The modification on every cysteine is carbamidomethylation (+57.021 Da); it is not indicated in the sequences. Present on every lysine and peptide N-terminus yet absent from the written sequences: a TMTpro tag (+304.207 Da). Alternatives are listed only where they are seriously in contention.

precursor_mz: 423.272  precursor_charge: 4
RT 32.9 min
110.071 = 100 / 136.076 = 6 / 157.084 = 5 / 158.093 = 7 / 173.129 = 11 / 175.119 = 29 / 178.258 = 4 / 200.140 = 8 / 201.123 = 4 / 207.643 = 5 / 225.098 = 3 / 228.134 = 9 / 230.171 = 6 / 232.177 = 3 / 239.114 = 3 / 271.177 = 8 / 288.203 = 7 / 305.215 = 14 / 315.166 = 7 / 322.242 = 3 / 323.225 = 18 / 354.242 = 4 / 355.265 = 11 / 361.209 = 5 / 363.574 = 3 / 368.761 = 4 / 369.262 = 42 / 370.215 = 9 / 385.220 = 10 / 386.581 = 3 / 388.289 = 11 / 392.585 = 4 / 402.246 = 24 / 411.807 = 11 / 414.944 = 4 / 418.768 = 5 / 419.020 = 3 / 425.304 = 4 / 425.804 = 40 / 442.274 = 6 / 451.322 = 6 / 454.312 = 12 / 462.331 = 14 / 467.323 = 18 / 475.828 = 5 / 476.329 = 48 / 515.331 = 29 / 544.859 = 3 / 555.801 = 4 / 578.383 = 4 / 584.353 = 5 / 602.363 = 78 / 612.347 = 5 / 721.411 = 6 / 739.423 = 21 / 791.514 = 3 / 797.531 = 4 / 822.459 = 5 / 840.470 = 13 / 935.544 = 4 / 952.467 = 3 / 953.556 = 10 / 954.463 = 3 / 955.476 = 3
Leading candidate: KLTHSLNIR
Match confidence: secure
Other candidates: none found
Monoisotopic mass: 1689.0547 Da
Explained intensity: 77%
Protein match: Titin (Ttn, A2ASS6)
Taxon: Mus musculus
Measured neutral mass: 1689.059 Da
What each peak is: 110.071: imm. H; 158.093: y1-NH3; 173.129: internal SL-CO; 175.119: y1; 200.140: internal LN-CO; 201.123: internal SL; 225.098: internal HS; 228.134: internal LN; 239.114: internal TH; 271.177: y2-NH3; 288.203: y2; 305.215: whole tag; 315.166: internal SLN; 361.209: y6-H2O++; 363.574: b4+++; 369.262: b1++; 370.215: y6++; 385.220: y3-NH3; 392.585: b5+++; 402.246: y3; 418.768: prec-H2O++++; 419.020: prec-H2O++++ 13C; 425.804: b2++; 467.323: b3-H2O++; 476.329: b3++; 515.331: y4; 544.859: b4++; 584.353: y5-H2O; 602.363: y5; 721.411: y6-H2O; 739.423: y6; 822.459: y7-H2O; 840.470: y7; 935.544: y8-H2O; 953.556: y8

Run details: Taxonomy: Mus musculus. The sample: material: heart. The peptides come from proteins digested with trypsin. The mass spectrometer used was Orbitrap Fusion Lumos, with HCD as the fragmentation method.